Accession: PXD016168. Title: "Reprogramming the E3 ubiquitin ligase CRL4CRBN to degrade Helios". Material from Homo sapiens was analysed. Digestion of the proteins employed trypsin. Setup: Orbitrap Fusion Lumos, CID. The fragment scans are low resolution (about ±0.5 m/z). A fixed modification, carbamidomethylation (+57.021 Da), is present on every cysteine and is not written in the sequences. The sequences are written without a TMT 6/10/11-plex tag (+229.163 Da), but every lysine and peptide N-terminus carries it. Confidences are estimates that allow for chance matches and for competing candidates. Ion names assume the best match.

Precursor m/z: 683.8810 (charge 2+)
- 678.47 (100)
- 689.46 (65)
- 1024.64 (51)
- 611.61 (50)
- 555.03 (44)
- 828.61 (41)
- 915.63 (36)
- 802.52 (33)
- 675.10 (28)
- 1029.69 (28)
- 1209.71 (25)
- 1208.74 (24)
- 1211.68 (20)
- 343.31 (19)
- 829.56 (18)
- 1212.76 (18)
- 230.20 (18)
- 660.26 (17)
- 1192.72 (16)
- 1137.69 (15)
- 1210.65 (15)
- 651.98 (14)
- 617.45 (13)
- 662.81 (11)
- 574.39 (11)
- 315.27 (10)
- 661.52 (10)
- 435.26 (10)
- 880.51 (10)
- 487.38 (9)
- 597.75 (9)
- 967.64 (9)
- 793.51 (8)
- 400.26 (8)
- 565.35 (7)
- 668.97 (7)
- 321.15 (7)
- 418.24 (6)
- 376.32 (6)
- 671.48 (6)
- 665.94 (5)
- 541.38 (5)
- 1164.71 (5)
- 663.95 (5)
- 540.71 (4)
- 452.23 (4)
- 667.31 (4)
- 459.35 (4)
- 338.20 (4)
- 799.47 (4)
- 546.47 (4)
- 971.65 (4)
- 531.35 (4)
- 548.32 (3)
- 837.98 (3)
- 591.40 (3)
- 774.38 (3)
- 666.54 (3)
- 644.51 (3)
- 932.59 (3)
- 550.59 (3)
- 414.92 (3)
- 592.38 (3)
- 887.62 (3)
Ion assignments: 678.47 -> y5; 689.46 -> b5; 1024.64 -> y9; 915.63 -> b7; 802.52 -> b6; 675.10 -> precursor-18^2+; 1029.69 -> b8; 343.31 -> b1; 1192.72 -> b9; 574.39 -> b4; 315.27 -> a1; 661.52 -> y5-17 or a5; 435.26 -> y3-17; 880.51 -> y7; 487.38 -> b3; 967.64 -> y8; 793.51 -> y6; 400.26 -> b2; 565.35 -> y4; 321.15 -> y2-17; 671.48 -> b5-18; 1164.71 -> a9; 452.23 -> y3; 459.35 -> a3; 338.20 -> y2; 546.47 -> a4; 548.32 -> y4-17; 887.62 -> a7
Top candidate: LGSSDILNYR
How sure: 99%
PTMs: only the fixed ones; Elemental formula: C57[13C]4H100N15[15N]O19; Explained intensity: 54%; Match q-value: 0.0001; Source protein: Isoform 2 of Thioredoxin domain-containing protein 9 (TXNDC9, O14530-2); Residues: 179-188; Protein's organism: Homo sapiens; Neutral mass: 1365.747 Da; Order not fixed by the main ion series: none